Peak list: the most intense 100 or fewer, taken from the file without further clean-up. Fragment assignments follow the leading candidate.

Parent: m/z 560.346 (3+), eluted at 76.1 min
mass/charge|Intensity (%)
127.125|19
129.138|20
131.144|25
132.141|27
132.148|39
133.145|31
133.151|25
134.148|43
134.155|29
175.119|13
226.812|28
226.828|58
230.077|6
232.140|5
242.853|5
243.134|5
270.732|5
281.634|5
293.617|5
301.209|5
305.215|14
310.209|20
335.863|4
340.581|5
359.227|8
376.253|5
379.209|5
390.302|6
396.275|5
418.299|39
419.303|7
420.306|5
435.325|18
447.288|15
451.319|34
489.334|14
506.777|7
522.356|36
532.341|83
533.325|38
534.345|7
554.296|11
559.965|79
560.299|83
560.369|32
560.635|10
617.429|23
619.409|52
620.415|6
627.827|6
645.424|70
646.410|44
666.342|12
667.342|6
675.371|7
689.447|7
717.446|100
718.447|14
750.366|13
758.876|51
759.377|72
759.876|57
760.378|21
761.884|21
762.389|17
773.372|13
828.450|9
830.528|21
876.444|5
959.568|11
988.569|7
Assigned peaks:
y_1 +K[TMTpro] 451.32
y_2 +A 522.36
y_3 +P 619.41
y_3^2 310.21
b_1 +[TMTpro]-L 418.30
b_2 +D 533.33
b_3 +L 646.41
b_4 +A 717.45
b_5 +L 830.53
b_6 +E 959.57
a_1 390.30
a_4 689.45
cleaved tag 305.22
reporter ion 127.13
reporter ion 129.14
reporter ion 131.14
reporter ion 132.14
reporter ion 132.15
reporter ion 133.15
reporter ion 133.15
reporter ion 134.15
reporter ion 134.16
b_1+i 419.30
y_3+i 620.42
b_4+i 718.45
Peptide: [TMTpro]-LDLALETPAK[TMTpro] (99%)
Elemental formula: C64[13C]14H133N13[15N]4O22; Calculated monoisotopic mass: 1678.0162 Da; Explained intensity: 43%; Bond coverage: 9 of 9; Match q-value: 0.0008; Neutral mass: 1678.016 Da; Residues the ladder does not order: none

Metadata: Proteolysis was carried out with trypsin. The instrument was Orbitrap Fusion Lumos.